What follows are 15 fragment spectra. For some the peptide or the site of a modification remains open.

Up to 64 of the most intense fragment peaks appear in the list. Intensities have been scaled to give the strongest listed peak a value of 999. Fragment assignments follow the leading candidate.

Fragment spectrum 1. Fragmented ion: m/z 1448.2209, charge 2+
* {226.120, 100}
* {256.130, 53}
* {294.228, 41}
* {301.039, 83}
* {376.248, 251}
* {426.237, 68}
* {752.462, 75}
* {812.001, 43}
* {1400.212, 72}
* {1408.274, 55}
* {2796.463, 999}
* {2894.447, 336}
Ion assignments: 752.46: y7, 256.13: b3, 426.24: b5
Best hit: (+42.01)-AAAVAAPLAAGGEEAAATTSVPGS(+79.97)PGLPGRR [0.40]; alternatively (+42.01)-AAAVAAPLAAGGEEAAATTS(+79.97)VPGSPGLPGRR [0.10]
Precursor neutral mass: 2894.427 Da

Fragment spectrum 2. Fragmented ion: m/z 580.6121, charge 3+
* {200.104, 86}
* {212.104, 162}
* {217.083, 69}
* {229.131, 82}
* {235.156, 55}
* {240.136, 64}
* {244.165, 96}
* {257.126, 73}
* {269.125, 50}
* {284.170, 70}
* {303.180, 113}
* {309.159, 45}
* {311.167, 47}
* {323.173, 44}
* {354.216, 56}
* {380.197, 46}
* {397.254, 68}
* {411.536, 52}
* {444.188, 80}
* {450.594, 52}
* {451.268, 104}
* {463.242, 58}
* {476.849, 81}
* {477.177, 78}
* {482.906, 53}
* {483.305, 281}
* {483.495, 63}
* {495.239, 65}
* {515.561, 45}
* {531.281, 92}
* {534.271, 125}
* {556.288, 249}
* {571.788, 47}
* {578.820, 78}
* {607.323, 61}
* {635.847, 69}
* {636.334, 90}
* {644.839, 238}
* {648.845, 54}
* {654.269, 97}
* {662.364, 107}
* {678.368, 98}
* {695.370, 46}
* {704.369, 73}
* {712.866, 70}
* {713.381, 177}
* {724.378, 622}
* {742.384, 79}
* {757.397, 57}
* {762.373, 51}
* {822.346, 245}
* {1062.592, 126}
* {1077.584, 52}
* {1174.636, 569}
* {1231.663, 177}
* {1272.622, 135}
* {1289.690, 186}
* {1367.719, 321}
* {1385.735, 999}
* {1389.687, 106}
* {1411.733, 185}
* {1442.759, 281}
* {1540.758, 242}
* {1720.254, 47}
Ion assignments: 303.18: y2, 654.27: y5, 822.35: y7, 1272.62: y11, 1540.76: y15, 200.10: b3, 257.13: b4, 635.85: b15(2+), 556.29: y5-H3PO4, 724.38: y7-H3PO4, 1077.58: y10-H3PO4, 1174.64: y11-H3PO4, 1231.66: y12-H3PO4, 644.84: y13-H3PO4(2+), 1385.74: y14-H3PO4, 1442.76: y15-H3PO4, 762.37: y15-NH3(2+), 757.40: y16-H3PO4(2+), 229.13: a4, 212.10: internal GPG, 269.13: internal GPGG, 309.16: internal PGGP, 323.17: internal PPQ, 354.22: internal PQK, 380.20: internal GPPQ, 451.27: internal PPQK, 534.27: internal PGGPPQ
Best hit: AGAGPGGPPQKPAPSS(+79.97)QR [0.55]; alternatively AGAGPGGPPQKPAPS(+79.97)SQR [0.45]
Source protein: U3 small nucleolar RNA-associated protein 18 homolog (UTP18, Q9Y5J1)
Protein positions: 31-48
Precursor neutral mass: 1738.814 Da

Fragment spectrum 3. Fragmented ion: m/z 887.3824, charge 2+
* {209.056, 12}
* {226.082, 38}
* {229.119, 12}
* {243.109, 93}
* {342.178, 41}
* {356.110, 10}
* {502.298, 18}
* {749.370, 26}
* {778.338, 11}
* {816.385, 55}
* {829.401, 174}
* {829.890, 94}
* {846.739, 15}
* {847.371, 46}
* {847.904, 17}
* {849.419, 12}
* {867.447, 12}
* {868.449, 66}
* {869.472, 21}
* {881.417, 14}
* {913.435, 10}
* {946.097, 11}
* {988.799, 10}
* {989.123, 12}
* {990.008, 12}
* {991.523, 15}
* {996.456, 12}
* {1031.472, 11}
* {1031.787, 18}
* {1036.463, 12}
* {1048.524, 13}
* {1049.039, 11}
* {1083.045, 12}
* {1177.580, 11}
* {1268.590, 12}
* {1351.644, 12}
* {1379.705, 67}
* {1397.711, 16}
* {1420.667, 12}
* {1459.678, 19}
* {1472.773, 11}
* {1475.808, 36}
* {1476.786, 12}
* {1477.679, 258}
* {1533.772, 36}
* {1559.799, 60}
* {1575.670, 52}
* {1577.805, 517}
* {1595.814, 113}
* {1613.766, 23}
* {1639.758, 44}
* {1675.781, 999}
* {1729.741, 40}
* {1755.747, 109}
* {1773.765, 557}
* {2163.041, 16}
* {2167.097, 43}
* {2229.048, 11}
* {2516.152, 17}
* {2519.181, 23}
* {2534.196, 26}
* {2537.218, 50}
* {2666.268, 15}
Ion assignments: 502.30: y4, 996.46: y8, 1351.64: y11, 1575.67: y13, 778.34: b7, 1420.67: y12-H3PO4, 1477.68: y13-H3PO4, 1773.77: precursor
Best hit: TPGS(+79.97)RQAS(+79.97)PTEVVER [0.60]; alternatively TPGS(+79.97)RQASPT(+79.97)EVVER [0.20]; alternatively T(+79.97)PGSRQAS(+79.97)PTEVVER [0.05]
Source protein: Pumilio homolog 2 (PUM2, Q8TB72)
Protein positions: 175-189
Precursor neutral mass: 1772.750 Da

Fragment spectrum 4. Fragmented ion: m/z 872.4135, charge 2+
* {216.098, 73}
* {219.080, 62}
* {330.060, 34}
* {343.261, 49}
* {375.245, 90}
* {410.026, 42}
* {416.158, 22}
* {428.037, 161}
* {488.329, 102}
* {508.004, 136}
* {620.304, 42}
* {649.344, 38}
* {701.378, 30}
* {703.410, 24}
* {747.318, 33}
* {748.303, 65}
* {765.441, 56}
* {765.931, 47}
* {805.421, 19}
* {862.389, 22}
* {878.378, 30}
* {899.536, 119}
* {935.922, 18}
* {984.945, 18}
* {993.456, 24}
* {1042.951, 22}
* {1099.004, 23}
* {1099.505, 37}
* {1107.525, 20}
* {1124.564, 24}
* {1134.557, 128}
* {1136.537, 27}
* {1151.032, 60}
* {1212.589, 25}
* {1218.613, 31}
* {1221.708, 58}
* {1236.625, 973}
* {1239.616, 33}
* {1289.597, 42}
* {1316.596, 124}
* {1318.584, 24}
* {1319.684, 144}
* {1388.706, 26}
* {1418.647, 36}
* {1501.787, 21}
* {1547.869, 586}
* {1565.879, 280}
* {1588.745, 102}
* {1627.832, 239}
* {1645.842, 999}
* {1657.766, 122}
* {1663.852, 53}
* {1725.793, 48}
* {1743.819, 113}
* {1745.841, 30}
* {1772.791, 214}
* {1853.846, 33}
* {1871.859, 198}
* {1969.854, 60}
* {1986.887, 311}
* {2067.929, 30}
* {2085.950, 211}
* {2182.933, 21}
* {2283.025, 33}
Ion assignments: 703.41: y6, 899.54: y8, 1319.68: y11, 1221.71: y11-H3PO4, 1388.71: y12-H3PO4, 1501.79: y13-H3PO4, 747.32: b7-H3PO4, 1743.82: precursor
Best hit: GSLS(+79.97)PRS(+79.97)PVSSLQIR [0.85]
PTMs: phosphorylation on S4 and phosphorylation on S7
Calculated mass: 1742.8118 Da
Source protein: Protein AF-10 (MLLT10, P55197)
Protein positions: 683-697
Precursor neutral mass: 1742.812 Da
Residues whose order the peaks leave open: G1-S4, P5-S7, P8-V9, S10-R15

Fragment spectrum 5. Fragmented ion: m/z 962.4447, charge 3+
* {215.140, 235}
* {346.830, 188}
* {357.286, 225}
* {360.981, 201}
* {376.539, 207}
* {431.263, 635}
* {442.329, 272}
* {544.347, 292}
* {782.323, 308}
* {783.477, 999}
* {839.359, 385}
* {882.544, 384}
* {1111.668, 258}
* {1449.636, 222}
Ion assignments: 431.26: y4, 544.35: y5, 215.14: b2, 782.32: b13(2+), 783.48: y8-H3PO4, 882.54: y9-H3PO4, 1111.67: y11-H3PO4
Best hit: ITNDAREDEM(+15.99)EENLTQVGS(+79.97)ILGNLK [0.90]
PTMs: oxidation on M10 and phosphorylation on S19
Calculated mass: 2884.3161 Da
Source protein: Synaptosomal-associated protein 23 (SNAP23, O00161)
Protein positions: 143-167
Precursor neutral mass: 2884.312 Da
Residues whose order the peaks leave open: I1-T2, N3-N13, L14-I20, G22-K25

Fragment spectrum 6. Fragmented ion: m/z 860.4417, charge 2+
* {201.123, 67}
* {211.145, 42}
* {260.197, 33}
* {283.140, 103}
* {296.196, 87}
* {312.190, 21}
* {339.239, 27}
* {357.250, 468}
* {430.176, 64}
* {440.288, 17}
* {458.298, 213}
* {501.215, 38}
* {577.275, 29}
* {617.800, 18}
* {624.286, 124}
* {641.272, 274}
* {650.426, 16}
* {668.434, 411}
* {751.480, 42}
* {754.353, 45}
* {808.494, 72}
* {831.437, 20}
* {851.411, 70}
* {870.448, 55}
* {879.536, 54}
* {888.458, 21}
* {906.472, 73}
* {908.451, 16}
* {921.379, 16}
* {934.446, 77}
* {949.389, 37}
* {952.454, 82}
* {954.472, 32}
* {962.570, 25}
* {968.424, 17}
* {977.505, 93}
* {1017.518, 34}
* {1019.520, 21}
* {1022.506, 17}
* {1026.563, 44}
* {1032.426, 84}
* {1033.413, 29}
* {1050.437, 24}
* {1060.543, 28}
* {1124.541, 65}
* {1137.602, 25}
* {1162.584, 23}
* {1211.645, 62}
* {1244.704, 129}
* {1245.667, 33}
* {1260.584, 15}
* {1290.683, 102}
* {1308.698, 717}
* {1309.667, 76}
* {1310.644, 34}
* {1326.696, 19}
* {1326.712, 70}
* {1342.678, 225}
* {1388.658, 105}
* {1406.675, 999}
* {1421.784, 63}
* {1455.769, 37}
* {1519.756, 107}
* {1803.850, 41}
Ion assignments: 260.20: y2, 357.25: y3, 458.30: y4, 668.43: y6, 906.47: y8, 977.51: y9, 1124.54: y10, 1406.68: y13, 1519.76: y14, 201.12: b2, 339.24: y3-H2O, 440.29: y4-H2O, 650.43: y6-H2O, 831.44: y7-H2O, 808.49: y8-H3PO4, 888.46: y8-H2O, 879.54: y9-H3PO4, 1026.56: y10-H3PO4, 1060.54: y10-CH4SO, 617.80: y11-H2O(2+), 1211.65: y12-H3PO4, 1308.70: y13-H3PO4, 1342.68: y13-CH4SO, 1388.66: y13-H2O, 1421.78: y14-H3PO4, 1455.77: y14-CH4SO, 296.20: b3-H2O, 954.47: b10-H3PO4, 211.15: internal LP, 283.14: internal PGQ, 312.19: internal PIT, 430.18: internal PGQM(+15.99), 501.22: internal PGQM(+15.99)A
Best hit: ISLPGQM(+15.99)AGT(+79.97)PITPLK [0.99]
PTMs: oxidation on M7 and phosphorylation on T10
Calculated mass: 1718.8678 Da
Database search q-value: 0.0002
Source protein: Golgi reassembly-stacking protein 2 (GORASP2, Q9H8Y8)
Protein positions: 213-228
Precursor neutral mass: 1718.869 Da
Residues whose order the peaks leave open: I1-S2, P4-Q6, G9-T10, P11-I12, L15-K16

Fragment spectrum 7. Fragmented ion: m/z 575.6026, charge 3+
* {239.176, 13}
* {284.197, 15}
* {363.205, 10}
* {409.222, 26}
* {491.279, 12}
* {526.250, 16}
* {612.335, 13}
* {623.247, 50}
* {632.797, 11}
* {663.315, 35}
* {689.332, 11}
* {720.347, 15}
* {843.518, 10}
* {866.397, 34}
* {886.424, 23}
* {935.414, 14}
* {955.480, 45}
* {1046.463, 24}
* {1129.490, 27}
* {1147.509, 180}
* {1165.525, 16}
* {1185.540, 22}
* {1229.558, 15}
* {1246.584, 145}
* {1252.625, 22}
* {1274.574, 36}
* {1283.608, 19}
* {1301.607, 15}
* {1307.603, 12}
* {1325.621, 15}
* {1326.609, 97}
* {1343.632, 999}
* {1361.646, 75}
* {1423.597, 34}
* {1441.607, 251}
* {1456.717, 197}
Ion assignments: 409.22: y3, 623.25: y9(2+), 1441.61: y11, 284.20: b3, 886.42: y7-H3PO4, 1046.46: y8-H3PO4, 1147.51: y9-H3PO4, 1246.58: y10-H3PO4, 1343.63: y11-H3PO4, 1423.60: y11-H2O, 1456.72: y12-H3PO4
Best hit: AVLPVTC(+57.02)HRDS(+79.97)FSR [0.65]; alternatively AVLPVT(+79.97)C(+57.02)HRDSFSR [0.30]
Source protein: Dedicator of cytokinesis protein 7 (DOCK7, Q96N67)
Protein positions: 2119-2132
Precursor neutral mass: 1723.786 Da

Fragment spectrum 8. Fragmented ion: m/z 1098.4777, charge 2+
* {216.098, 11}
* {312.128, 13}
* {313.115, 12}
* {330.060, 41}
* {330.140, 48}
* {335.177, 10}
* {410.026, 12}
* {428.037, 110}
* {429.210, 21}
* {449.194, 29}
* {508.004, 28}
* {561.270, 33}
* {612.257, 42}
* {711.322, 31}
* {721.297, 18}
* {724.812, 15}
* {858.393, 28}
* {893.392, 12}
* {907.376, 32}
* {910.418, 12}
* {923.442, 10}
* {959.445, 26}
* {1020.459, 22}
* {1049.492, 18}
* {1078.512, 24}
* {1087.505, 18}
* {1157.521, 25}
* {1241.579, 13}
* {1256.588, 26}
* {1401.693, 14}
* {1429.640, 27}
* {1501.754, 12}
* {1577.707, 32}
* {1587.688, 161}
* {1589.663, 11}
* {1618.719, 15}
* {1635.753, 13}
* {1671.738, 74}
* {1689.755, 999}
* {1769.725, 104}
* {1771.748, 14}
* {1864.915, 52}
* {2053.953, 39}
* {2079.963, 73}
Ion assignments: 335.18: y3, 561.27: y5, 721.30: y6, 907.38: y7, 1020.46: y8, 1157.52: y9, 1256.59: y10, 1078.51: b11-H3PO4, 1049.49: precursor-H3PO4(2+)
Best hit: AIGS(+79.97)DTSDIVHIWC(+57.02)PEGMK [0.40]; alternatively AIGSDTS(+79.97)DIVHIWC(+57.02)PEGMK [0.25]; alternatively AIGSDT(+79.97)SDIVHIWC(+57.02)PEGMK [0.25]
Source protein: Centromere protein U (CENPU, Q71F23)
Protein positions: 226-244
Precursor neutral mass: 2194.941 Da

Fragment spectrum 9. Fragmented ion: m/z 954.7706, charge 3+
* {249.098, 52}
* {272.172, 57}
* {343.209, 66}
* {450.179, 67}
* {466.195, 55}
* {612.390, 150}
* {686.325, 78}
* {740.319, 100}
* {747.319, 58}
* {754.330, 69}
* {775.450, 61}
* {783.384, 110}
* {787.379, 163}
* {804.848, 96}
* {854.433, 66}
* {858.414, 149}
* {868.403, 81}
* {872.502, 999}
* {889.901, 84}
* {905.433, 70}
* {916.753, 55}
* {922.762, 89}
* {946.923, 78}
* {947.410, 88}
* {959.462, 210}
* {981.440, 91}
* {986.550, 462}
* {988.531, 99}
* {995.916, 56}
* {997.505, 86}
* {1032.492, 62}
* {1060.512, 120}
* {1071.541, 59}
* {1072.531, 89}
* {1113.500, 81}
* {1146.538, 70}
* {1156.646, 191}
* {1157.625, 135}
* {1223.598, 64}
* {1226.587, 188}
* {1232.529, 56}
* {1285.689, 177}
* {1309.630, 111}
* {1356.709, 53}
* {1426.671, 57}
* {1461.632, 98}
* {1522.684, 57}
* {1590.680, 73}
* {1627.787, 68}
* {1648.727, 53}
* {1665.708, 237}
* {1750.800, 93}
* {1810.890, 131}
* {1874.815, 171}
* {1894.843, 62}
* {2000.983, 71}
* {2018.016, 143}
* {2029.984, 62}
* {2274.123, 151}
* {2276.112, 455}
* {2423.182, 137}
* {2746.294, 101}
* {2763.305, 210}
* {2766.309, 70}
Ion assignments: 272.17: y2, 343.21: y3, 612.39: y6, 775.45: y7, 872.50: y8, 986.55: y9, 1156.65: y11, 1285.69: y12, 1356.71: y13, 2018.02: y20, 2423.18: y24, 995.92: b21(2+), 2000.98: y20-NH3, 747.32: b9-H3PO4, 981.44: b11-H3PO4, 740.32: b17-H3PO4(2+), 804.85: b18-H3PO4(2+), 1665.71: b19-H3PO4, 889.90: b20-H3PO4(2+), 946.92: b21-H3PO4(2+)
Best hit: T(+79.97)GSGGPGNHPHGPDASAEGLNPYGLVAPR [0.45]; alternatively TGS(+79.97)GGPGNHPHGPDASAEGLNPYGLVAPR [0.40]
Source protein: Fermitin family homolog 3 (FERMT3, Q86UX7)
Protein positions: 482-510
Precursor neutral mass: 2861.290 Da

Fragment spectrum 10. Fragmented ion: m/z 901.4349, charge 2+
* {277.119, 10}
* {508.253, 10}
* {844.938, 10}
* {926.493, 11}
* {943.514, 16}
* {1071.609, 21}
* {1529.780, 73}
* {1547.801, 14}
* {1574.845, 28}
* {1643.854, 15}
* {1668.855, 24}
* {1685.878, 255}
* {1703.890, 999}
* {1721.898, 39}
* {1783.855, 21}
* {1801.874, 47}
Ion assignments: 508.25: y4, 277.12: b2, 943.51: y8-H3PO4, 1071.61: y9-H3PO4, 1574.85: y13-H3PO4, 1529.78: b13-H3PO4, 1801.87: precursor
Best hit: EFLNEKPRLS(+79.97)FADR [0.90]
PTMs: phosphorylation on S10
Calculated mass: 1800.8560 Da
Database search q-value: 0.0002
Source protein: Protein kinase C theta type (PRKCQ, Q04759)
Protein positions: 667-680
Precursor neutral mass: 1800.855 Da
Residues whose order the peaks leave open: E1-F2, L3-S10, F11-R14

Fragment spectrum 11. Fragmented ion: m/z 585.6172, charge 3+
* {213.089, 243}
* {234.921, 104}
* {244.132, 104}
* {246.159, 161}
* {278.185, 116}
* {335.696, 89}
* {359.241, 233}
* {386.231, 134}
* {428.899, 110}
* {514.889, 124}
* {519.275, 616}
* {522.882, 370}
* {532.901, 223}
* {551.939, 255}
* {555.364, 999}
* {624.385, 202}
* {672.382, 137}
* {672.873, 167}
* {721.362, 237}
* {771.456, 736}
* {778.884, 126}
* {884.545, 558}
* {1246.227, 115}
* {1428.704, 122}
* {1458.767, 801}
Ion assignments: 246.16: y2, 359.24: y3, 555.36: y5, 278.19: y5(2+), 721.36: y12(2+), 778.88: y13(2+), 551.94: y14(3+), 624.39: y6-H3PO4, 771.46: y7-H3PO4, 386.23: y7-H3PO4(2+), 884.55: y8-H3PO4, 672.38: y12-H3PO4(2+), 1458.77: y13-H3PO4, 213.09: internal PD, 244.13: internal DK
Best hit: TPDSEDKLFS(+79.97)PVIAR [0.99]
PTMs: phosphorylation on S10
Calculated mass: 1753.8288 Da
Source protein: DENN domain-containing protein 4C (DENND4C, Q5VZ89)
Protein positions: 1216-1230
Precursor neutral mass: 1753.830 Da
Residues whose order the peaks leave open: S4-S10, P11-V12, A14-R15

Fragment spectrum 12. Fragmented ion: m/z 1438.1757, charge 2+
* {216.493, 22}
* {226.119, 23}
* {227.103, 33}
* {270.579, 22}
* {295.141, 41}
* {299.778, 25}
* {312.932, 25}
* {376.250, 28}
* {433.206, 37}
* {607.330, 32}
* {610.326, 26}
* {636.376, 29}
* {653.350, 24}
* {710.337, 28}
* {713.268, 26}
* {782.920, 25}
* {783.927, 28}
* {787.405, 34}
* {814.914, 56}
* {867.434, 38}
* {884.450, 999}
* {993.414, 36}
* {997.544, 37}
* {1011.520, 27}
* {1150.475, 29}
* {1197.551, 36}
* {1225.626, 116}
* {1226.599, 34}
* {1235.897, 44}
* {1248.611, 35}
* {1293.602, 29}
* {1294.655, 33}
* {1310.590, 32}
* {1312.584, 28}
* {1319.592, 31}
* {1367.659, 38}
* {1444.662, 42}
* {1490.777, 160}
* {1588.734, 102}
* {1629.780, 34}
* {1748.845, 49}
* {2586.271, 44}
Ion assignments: 433.21: y3, 787.41: y7, 884.45: y8, 997.54: y9, 1225.63: y11, 1588.73: y14, 867.43: y8-NH3, 1294.66: y12-H3PO4, 1490.78: y14-H3PO4, 1748.85: y16-H3PO4, 610.33: b6-H2O, 1011.52: b10-H2O, 1367.66: b13-NH3, 227.10: internal EP
Best hit: ENLTGINSTVEEPVS(+79.97)PMLPPSAVEER [0.90]
PTMs: phosphorylation on S15
Calculated mass: 2874.3358 Da
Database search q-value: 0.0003
Source protein: RE1-silencing transcription factor (REST, Q13127)
Protein positions: 957-982
Precursor neutral mass: 2874.337 Da
Residues whose order the peaks leave open: E1-E12, P13-S15, P16-M17, P20-V23, E24-R26

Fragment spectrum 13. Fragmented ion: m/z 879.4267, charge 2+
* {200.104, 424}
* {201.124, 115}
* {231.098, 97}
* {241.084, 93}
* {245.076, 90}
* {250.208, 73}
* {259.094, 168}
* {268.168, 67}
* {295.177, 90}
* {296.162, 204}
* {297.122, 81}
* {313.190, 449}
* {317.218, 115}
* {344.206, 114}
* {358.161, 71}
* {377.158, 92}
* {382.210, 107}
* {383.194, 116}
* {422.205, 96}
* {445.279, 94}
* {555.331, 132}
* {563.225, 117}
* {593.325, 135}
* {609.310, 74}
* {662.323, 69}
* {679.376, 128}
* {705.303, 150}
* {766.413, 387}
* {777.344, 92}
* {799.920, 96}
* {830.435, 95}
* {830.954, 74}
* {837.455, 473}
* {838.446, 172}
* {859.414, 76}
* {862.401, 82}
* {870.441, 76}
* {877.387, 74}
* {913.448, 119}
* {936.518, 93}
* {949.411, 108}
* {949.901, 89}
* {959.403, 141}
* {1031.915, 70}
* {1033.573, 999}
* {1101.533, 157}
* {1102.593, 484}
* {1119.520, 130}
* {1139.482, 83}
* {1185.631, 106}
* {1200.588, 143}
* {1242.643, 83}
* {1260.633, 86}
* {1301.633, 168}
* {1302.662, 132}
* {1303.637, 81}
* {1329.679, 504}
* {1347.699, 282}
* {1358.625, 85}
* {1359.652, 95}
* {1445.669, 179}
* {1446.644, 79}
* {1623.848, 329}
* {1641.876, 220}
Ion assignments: 317.22: y3, 445.28: y4, 679.38: y6, 766.41: y7, 837.46: y8, 936.52: y9, 1033.57: y10, 1200.59: y11, 1301.63: y12, 1358.63: y13, 1445.67: y14, 200.10: b2, 313.19: b3, 1102.59: y11-H3PO4, 1347.70: y14-H3PO4, 295.18: b3-H2O, 296.16: b3-NH3, 382.21: b4-H2O, 383.19: b4-NH3, 830.44: precursor-H3PO4(2+), 201.12: internal IS, 268.17: internal PVA
Best hit: QAISGTS(+79.97)PVASSFQGIK [0.99]
PTMs: phosphorylation on S7
Calculated mass: 1756.8397 Da
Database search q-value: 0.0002
Source protein: Breast cancer type 2 susceptibility protein (BRCA2, P51587)
Protein positions: 486-502
Precursor neutral mass: 1756.839 Da
Residues whose order the peaks leave open: Q1-A2, S12-F13, G15-K17

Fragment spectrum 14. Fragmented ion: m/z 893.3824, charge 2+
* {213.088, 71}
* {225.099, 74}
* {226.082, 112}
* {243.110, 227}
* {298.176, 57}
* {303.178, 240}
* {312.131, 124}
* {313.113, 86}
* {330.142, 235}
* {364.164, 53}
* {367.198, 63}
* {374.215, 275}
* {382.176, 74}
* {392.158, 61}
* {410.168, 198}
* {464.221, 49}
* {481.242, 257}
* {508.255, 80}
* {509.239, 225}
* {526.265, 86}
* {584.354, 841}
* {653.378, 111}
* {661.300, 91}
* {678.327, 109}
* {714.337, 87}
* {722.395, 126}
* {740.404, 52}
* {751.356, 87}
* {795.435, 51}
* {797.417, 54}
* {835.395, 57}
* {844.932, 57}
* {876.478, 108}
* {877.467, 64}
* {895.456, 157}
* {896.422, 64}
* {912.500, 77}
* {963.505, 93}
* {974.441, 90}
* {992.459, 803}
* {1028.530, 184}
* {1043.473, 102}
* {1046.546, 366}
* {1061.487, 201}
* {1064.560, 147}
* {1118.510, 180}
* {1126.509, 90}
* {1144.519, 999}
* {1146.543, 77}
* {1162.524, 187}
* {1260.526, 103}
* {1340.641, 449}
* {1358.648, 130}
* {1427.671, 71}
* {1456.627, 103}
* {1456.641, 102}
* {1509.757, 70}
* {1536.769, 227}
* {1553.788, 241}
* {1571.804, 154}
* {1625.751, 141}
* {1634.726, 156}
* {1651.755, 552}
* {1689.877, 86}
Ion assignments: 303.18: y2, 374.22: y3, 584.35: y5, 751.36: y6, 992.46: y9, 1456.63: y13, 243.11: b2, 330.14: b3, 526.27: b5, 653.38: y6-H3PO4, 740.40: y7-H3PO4, 974.44: y9-H2O, 1061.49: y10-H3PO4, 1162.52: y11-H3PO4, 1358.65: y13-H3PO4, 225.10: b2-H2O, 226.08: b2-NH3, 312.13: b3-H2O, 313.11: b3-NH3, 410.17: b4-NH3, 508.26: b5-H2O, 509.24: b5-NH3, 298.18: internal PVT
Best hit: QNSPVTS(+79.97)PGSS(+79.97)PLAQR [0.98]
PTMs: phosphorylation on S7 and phosphorylation on S11
Calculated mass: 1784.7496 Da
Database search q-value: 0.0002
Source protein: E3 ubiquitin-protein ligase CBL-B (CBLB, Q13191)
Protein positions: 474-489
Precursor neutral mass: 1784.750 Da
Residues whose order the peaks leave open: Q1-N2, P4-V5, T6-S7, P8-S10, P12-L13, Q15-R16

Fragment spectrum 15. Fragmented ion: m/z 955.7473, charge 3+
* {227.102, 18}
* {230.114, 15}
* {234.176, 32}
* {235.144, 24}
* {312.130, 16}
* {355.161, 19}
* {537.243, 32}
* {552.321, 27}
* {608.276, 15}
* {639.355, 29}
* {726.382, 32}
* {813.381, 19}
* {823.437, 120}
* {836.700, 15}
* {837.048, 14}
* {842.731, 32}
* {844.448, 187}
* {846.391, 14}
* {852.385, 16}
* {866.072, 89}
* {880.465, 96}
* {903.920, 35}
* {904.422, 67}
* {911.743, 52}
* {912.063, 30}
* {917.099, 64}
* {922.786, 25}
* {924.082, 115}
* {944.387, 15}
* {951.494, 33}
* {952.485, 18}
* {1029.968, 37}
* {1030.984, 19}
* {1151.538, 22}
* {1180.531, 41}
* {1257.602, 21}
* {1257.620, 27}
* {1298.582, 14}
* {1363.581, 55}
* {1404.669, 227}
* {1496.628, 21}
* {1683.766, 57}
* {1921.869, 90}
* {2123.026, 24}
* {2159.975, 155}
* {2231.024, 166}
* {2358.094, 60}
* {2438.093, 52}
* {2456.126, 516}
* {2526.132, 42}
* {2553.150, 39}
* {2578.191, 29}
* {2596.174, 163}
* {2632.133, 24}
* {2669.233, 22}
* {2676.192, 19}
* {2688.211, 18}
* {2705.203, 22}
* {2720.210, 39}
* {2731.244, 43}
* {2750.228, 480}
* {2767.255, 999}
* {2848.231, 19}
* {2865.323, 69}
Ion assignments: 844.45: y7, 1404.67: y12, 903.92: y16(2+), 1921.87: y17, 1029.97: y18(2+), 2159.98: y19, 2231.02: y20, 1151.54: y21(2+), 2456.13: y23, 2596.17: y25-H3PO4, 312.13: b4-H3PO4, 537.24: b7-H3PO4, 608.28: b8-H3PO4, 846.39: b10-H3PO4, 1363.58: b15-H3PO4, 904.42: y16(2+) iso1
Best hit: GNAS(+79.97)PGAATHDSLSDYGPQDSRPTPMR [0.90]
PTMs: phosphorylation on S4
Calculated mass: 2864.2185 Da
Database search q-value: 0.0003
Source protein: Transcription factor 20 (TCF20, Q9UGU0)
Protein positions: 963-989
Precursor neutral mass: 2864.220 Da
Residues whose order the peaks leave open: G1-S4, P5-G6, S12-D15, Y16-D20, S21-R27

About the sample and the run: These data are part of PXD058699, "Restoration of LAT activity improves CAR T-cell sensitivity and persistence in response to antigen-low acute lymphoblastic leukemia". Species: Homo sapiens. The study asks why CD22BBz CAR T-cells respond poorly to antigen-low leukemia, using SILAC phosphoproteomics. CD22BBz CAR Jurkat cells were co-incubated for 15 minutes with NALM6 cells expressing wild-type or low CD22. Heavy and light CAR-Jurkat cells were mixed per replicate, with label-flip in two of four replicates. Digestion was done with trypsin. What were the spectra measured on? Q Exactive HF-X. Fragment peaks have been charge-reduced to 1+ wherever their charge could be determined.